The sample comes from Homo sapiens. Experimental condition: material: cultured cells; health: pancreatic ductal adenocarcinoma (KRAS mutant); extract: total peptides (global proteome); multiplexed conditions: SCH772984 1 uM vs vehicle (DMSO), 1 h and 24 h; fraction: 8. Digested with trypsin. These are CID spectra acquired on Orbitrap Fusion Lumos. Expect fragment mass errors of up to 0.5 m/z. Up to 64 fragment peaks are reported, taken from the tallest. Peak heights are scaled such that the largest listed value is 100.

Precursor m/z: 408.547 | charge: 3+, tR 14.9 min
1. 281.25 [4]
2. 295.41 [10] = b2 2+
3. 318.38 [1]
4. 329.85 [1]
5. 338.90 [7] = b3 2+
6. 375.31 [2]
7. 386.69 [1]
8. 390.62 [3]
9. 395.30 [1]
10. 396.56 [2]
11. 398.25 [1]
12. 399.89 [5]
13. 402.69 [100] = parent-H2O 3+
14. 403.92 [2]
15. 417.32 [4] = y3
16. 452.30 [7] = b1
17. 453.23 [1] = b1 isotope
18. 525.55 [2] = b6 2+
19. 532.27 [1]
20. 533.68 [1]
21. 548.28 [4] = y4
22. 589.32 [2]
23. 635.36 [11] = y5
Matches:
1) [+304.2071]-FHSMNQR 98%
Molecular formula: C46[13C]7H83N15[15N]2O14S
Theoretical neutral mass: 1222.6202 Da
Intensity explained: 83%
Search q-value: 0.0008
Taxon: Homo sapiens
Order not fixed by the main ion series: N5-Q6